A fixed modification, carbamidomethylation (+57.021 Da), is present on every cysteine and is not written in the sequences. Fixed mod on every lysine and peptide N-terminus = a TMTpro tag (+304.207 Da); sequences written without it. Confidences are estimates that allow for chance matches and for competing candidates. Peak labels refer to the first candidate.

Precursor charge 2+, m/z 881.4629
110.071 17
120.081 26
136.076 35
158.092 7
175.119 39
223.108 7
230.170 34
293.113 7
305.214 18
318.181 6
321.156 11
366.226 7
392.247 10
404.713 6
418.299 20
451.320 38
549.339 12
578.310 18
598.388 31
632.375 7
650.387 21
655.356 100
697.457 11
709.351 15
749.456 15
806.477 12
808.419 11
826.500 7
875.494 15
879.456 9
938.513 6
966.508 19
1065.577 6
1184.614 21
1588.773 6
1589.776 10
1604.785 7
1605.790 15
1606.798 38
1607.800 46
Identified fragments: 120.081: immonium F, 136.076: immonium Y, 158.092: y1-NH3, 175.119: y1, 305.214: intact tag, 318.181: internal GFI, 321.156: y2-NH3, 392.247: b1, 578.310: b3, 655.356: y5, 709.351: b4, 808.419: b5, 879.456: b6, 1184.614: y10
Best hit: SADMVALDGFIYR
Match probability: 0.99
Could also be: n/a
PTMs: only the fixed ones
Elemental formula: C73[13C]7H125N17[15N]2O23S
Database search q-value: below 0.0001
Order not shown by the fragments: A2-D3, L7-D8, G9-Y12

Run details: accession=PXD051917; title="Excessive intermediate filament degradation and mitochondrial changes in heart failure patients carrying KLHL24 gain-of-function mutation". Organism of origin: Homo sapiens. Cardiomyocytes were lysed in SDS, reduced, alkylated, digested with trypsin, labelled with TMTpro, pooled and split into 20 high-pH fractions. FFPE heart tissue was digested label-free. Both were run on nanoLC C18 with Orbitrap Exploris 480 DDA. Proteolytic enzyme: trypsin. MS/MS on Orbitrap Exploris 480, fragmentation by HCD.